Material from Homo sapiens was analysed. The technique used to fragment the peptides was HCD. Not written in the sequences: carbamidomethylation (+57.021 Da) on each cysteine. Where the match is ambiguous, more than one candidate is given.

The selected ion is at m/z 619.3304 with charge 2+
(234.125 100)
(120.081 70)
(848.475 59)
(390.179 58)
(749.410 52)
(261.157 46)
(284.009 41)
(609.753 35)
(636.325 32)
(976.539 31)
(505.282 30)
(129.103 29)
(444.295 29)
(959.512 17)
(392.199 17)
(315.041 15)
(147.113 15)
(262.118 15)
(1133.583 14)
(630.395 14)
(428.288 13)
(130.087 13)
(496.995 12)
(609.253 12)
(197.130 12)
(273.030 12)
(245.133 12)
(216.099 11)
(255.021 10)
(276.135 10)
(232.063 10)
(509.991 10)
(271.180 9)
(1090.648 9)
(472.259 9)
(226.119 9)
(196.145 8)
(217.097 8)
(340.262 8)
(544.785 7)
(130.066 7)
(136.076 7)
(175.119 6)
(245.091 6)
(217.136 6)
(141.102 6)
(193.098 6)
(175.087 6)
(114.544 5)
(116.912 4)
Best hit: NFQVLMIMNK (99%)
Error: +8.4 ppm
Share of listed intensity explained: 64%
Bonds covered: 8 of 9
Protein's organism: Homo sapiens
Precursor neutral mass: 1236.646 Da
Fragment annotation: a2 234.13; imm(F) 120.08; y7 848.48; b3 390.18; y6 749.41; y2 261.16; y5 636.33; y8 976.54; y4 505.28; y1-H2O 129.10; y8-NH3 959.51; y3 392.20; y1 147.11; b2 262.12; y1-NH3 130.09; internal LM 245.13; internal FQ 276.14; internal QVLM 472.26; b2-NH3 245.09; internal LM-CO 217.14